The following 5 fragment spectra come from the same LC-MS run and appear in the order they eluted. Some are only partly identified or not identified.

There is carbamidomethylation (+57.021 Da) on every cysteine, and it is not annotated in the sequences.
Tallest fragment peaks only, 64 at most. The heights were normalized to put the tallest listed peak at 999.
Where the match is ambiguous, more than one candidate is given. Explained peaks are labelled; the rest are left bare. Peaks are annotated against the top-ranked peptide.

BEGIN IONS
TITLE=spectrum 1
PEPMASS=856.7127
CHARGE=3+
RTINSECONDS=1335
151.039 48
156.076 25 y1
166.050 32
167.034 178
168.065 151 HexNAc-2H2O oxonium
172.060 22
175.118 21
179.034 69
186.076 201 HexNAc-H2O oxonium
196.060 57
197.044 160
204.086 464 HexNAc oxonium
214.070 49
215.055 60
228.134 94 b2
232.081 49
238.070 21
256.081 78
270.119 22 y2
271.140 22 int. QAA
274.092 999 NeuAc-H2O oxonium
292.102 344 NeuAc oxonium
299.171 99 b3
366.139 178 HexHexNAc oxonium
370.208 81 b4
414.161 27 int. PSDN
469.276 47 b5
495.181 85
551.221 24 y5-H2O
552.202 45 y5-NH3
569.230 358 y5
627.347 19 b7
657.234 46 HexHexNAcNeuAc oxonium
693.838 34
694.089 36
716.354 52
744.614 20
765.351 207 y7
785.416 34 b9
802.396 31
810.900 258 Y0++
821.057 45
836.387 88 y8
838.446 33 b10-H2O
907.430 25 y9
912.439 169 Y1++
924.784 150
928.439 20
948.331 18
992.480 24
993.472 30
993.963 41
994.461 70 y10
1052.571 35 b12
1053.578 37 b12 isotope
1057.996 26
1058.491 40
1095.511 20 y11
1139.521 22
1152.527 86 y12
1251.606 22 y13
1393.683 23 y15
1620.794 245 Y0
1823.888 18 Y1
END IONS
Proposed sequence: VQAAVGTSAAPVPSDNH with O-linked sugar of composition HexNAc1Hex1NeuAc2 (+947.323 Da); the site is not settled, probability 90%
Neutral mass: 2567.116 Da

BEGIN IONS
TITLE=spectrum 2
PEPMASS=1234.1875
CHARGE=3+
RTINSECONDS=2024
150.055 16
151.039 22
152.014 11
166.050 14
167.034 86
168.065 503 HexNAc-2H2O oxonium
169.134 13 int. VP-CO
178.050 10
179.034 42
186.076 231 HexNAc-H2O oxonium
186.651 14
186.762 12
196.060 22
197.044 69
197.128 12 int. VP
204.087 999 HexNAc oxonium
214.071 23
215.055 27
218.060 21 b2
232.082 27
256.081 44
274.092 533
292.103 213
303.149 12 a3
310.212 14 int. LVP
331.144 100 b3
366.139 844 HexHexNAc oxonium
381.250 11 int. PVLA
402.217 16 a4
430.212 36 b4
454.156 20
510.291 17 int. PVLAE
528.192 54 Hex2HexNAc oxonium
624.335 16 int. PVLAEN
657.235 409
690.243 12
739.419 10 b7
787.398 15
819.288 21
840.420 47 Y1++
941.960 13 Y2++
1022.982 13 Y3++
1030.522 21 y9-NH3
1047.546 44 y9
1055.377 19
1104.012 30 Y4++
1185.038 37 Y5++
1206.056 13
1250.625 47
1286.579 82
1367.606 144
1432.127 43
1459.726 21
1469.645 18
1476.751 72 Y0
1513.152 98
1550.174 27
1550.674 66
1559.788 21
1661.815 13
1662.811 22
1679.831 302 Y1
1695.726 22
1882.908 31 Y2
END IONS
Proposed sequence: CGLVPVLAENYNK carrying about 2223 Da of N-glycan of unsettled composition, taking the precursor as the M+1 isotope peak, probability 90%
Neutral mass: 3699.541 Da

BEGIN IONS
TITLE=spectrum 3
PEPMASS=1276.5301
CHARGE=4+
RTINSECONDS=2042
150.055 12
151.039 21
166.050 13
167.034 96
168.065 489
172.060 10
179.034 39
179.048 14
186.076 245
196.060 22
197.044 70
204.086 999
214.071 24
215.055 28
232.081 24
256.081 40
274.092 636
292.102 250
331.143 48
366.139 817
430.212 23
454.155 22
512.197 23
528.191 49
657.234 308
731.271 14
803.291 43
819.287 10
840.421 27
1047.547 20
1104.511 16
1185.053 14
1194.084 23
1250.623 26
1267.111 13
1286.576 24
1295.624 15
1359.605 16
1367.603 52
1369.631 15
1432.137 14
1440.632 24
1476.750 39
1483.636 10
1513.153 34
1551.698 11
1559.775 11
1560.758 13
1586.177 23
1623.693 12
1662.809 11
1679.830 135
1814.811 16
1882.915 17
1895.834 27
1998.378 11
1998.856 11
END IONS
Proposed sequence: unassigned
Neutral mass: 5102.091 Da

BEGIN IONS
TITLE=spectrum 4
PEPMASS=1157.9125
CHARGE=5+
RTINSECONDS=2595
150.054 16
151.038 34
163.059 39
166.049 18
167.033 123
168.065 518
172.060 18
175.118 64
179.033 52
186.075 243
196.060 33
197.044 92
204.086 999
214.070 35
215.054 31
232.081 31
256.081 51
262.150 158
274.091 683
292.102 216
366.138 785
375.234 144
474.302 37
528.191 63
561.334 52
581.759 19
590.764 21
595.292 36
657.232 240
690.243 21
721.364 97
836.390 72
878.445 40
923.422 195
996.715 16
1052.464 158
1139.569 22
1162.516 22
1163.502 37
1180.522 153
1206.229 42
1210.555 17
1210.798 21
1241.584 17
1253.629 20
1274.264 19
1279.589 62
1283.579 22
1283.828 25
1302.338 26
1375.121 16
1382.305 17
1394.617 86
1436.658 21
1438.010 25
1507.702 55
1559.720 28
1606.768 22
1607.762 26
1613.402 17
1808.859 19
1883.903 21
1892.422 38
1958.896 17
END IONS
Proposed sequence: not identified
Neutral mass: 5784.526 Da

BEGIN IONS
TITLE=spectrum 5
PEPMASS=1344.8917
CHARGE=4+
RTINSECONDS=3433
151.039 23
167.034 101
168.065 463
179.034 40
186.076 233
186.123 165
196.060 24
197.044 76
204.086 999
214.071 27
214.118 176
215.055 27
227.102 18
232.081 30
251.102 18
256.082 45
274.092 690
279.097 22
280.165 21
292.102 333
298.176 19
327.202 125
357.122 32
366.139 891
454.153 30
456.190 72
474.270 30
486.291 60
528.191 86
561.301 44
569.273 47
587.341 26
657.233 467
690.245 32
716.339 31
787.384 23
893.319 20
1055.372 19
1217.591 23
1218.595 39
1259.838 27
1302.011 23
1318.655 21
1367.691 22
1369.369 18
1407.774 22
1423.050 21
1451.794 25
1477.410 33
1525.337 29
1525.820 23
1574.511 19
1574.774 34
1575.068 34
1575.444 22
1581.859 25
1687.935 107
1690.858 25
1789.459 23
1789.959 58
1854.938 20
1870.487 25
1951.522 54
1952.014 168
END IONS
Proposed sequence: no confident match
Neutral mass: 5375.538 Da

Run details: Experimental condition: material: plasma. Peptides were generated by digestion with trypsin. How were the ions fragmented? By HCD.